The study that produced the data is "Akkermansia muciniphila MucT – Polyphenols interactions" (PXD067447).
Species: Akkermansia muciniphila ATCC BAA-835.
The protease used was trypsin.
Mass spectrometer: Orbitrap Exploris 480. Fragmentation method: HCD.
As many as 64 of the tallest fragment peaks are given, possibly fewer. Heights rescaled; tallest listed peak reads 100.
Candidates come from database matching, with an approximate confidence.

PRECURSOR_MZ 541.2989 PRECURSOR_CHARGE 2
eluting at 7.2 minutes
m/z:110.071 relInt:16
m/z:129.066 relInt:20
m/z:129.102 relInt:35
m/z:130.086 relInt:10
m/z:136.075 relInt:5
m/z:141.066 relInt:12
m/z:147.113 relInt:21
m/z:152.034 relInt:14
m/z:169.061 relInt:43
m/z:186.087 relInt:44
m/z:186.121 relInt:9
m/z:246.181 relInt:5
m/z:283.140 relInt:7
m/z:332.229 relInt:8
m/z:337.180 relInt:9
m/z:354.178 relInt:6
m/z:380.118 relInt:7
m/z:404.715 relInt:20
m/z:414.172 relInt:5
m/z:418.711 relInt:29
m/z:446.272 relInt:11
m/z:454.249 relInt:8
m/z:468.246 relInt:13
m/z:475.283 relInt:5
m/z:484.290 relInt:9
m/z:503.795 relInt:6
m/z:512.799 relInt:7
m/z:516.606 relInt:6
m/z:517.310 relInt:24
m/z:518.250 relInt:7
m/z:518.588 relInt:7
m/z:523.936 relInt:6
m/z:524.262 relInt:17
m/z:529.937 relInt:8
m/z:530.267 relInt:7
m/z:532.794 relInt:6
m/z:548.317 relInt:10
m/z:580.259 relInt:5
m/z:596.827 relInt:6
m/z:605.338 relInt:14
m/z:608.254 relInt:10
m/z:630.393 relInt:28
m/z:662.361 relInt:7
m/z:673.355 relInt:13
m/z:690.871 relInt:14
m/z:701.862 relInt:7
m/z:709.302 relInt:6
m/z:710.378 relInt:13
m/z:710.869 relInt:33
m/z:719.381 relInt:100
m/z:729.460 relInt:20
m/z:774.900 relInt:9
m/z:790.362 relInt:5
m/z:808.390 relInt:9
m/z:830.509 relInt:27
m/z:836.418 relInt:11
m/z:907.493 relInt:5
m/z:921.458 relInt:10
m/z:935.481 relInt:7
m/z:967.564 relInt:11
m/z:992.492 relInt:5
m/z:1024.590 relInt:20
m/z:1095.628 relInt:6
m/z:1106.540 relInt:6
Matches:
1) HLREHYVK, probability 90%
Modifications: none | Formula: C49H76N16O12 | Error: +0.4 ppm | Matched intensity: 20% | Bond coverage: 3 of 7 | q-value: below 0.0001 | Source protein: Ribose-phosphate pyrophosphokinase (prs, B2UL20) | Neutral mass: 1080.583 Da | Stretches of unproven order: H1-H5
Peak identities: 110.071 imm. H | 129.102 y1-H2O | 130.086 y1-NH3 | 136.075 imm. Y | 147.113 y1 | 246.181 y2 | 337.180 b5^2 | 418.711 b6^2 | 468.246 b7^2 | 673.355 b5 | 836.418 b6 | 907.493 a7 | 935.481 b7
Probably co-isolated: GQGGNNAGHTVIANGKK, charge 3, m/z 541.62; its peaks: 186.087 b2 | 332.229 y3 | 414.172 b5 | 446.272 y4 | 517.310 y5 | 630.393 y6 | 729.460 y7 | 830.509 y8 | 967.564 y9 | 1024.590 y10 | 1095.628 y11 | 1106.540 b12